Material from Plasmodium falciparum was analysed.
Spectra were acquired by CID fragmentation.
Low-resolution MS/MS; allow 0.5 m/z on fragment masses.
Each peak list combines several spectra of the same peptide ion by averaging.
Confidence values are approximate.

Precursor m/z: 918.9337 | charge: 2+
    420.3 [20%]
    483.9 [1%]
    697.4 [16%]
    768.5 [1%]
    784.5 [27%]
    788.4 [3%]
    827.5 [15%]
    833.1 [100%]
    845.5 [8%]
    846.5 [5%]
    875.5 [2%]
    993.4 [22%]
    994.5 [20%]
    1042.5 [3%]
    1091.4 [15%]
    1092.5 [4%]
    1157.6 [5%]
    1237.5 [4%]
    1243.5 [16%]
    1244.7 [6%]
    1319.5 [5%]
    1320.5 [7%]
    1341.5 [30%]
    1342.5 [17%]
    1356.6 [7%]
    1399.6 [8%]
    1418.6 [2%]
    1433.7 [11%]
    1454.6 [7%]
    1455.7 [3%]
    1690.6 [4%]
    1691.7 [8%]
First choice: TAPIISYVS[+79.9663]QNYIC[+57.0215]K
Confidence in the match: firm, 98%
Modifications: phosphorylation on S9 and carbamidomethylation on C14
Elemental formula: C79H126N19O27PS
Monoisotopic mass: 1835.8529 Da
Explained intensity: 84%
Backbone bonds with an ion: 9 of 14
Order not fixed by the main ion series: T1-A2, S6-Y7, S9-Q10, N11-Y12, I13-C14
Ion assignments: y3+ at 420.3, y5+ at 697.4, y12++ at 784.5, b8-H2O+ at 827.5, y13++ at 833.1, b8+ at 845.5, b8+ M+1 at 846.5, y8-H3PO4+ at 993.4, b10-H3PO4+ at 1042.5, y8+ at 1091.4, y8+ M+1 at 1092.5, y10-H3PO4+ at 1243.5, y10-H3PO4+ M+1 at 1244.7, b12-H3PO4+ at 1319.5, y10+ at 1341.5, y10+ M+1 at 1342.5, y11-H3PO4+ at 1356.6, b12-H2O+ at 1399.6, y11+ at 1454.6, y11+ M+1 at 1455.7, b14+ at 1690.6